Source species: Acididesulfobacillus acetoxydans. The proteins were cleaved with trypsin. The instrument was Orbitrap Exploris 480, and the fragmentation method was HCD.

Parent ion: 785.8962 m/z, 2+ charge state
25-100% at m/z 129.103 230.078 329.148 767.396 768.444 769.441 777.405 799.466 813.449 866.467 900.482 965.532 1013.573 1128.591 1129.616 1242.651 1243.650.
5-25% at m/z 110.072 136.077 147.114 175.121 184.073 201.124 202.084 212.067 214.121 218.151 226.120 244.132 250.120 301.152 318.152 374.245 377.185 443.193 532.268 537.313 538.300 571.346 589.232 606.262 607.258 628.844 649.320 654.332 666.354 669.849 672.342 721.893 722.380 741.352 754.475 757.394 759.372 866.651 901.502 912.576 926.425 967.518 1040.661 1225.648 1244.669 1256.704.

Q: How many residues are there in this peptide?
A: Length: 14 residues.

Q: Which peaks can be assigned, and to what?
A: 147.114 is y1; 218.151 is y2; 374.245 is y4; 537.313 is y5; 666.354 is y6; 767.396 is y7; 866.467 is y8; 965.532 is y9; 1128.591 is y10; 1242.651 is y11; 230.078 is b2; 329.148 is b3; 443.193 is b4; 606.262 is b5; 129.103 is y1-H2O; 201.124 is y2-NH3; 649.320 is y6-NH3; 212.067 is b2-H2O; 589.232 is b5-NH3; 202.084 is a2; 301.152 is a3; 214.121 is internal VN; 377.185 is internal VNY; 136.077 is immonium Y; 1243.650 is y11 isotope

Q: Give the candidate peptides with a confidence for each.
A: NDVNYVVTEYGVAK (confidence 0.99)
Looks chimeric with: EWDKLSPAIEEVR, 2+, precursor 786.41. Ions: 175.121 is y1; 672.342 is b5; 759.372 is b6; 813.449 is y7; 900.482 is y8; 1013.573 is y9